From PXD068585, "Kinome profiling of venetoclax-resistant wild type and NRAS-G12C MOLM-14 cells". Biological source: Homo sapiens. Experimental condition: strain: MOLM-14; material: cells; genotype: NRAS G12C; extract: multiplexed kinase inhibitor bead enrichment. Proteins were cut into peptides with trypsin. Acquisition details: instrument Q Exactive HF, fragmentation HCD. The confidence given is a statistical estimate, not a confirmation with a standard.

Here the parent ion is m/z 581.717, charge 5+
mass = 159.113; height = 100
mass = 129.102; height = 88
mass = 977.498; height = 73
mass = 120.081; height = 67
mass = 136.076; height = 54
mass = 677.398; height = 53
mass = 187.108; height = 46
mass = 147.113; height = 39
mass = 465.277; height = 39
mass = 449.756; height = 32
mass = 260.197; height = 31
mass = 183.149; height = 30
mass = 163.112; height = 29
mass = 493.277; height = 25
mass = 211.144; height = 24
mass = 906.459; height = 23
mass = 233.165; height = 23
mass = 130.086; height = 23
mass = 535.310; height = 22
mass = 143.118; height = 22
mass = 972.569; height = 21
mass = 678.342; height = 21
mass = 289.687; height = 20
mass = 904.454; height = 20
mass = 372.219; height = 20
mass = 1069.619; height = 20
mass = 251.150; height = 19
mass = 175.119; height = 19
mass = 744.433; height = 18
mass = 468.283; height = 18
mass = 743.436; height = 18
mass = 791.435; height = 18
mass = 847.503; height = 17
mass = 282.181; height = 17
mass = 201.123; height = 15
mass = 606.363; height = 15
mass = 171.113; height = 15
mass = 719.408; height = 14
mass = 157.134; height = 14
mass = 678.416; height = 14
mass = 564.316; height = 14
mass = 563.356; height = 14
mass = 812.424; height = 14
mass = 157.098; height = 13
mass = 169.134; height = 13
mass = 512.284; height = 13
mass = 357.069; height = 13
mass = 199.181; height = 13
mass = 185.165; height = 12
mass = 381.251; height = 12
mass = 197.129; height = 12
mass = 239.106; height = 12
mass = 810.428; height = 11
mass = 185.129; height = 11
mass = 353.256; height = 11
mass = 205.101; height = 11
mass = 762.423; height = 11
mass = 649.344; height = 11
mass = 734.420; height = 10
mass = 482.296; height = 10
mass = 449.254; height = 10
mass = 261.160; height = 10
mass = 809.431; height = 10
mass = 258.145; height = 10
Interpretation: ILHEIALGVNYLHNM(ox)TPPLLHHDLK
ID confidence: 0.90
Runners-up: none
Modifications: oxidation on M15 | Formula: C133H210N36O35S | Intensity explained: 31% | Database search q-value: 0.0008 | Observed mass: 2903.549 Da
Labelled peaks:
  129.102 y1-H2O
  130.086 y1-NH3
  136.076 imm(Y)
  147.113 y1
  199.181 a2
  260.197 y2
  493.277 b4
  512.284 y4
  535.310 y9++
  606.363 b5
  649.344 y5
  677.398 b6
  762.423 y6
  847.503 b8
  972.569 y8
  1069.619 y9